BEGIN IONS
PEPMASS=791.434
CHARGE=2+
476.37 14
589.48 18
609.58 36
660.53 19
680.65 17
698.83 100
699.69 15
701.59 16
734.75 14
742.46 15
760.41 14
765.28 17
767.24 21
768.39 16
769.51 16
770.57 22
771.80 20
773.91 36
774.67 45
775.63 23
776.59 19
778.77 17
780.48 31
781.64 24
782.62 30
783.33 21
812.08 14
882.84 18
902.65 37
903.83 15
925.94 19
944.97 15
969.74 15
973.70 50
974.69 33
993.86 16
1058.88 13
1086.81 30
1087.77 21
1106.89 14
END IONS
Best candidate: VSPVLIAQNAIDDAR
Estimated confidence: 99%
Other contenders: nothing close
Share of listed intensity explained: 55%; From protein: Protein-serine/threonine kinase (SELMODRAFT_108744, D8RGP6); Position in protein: 192-206; Species: Selaginella moellendorffii
Fragment matches:
- 476.37: y4
- 589.48: y5
- 609.58: b6
- 660.53: y6
- 680.65: b7
- 698.83: y13^2+
- 774.67: y7
- 775.63: y7 iso1
- 782.62: p-H2O^2+
- 902.65: y8
- 903.83: y8 iso1
- 973.70: y9
- 974.69: y9 iso1
- 993.86: b10
- 1086.81: y10
- 1087.77: y10 iso1
- 1106.89: b11

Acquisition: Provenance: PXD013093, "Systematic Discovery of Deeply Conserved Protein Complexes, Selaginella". Taxon: Selaginella moellendorffii. Cleaved with trypsin. Note that the instrument was Orbitrap Fusion Lumos. Fragment masses are of low resolution, good to about 0.5 m/z.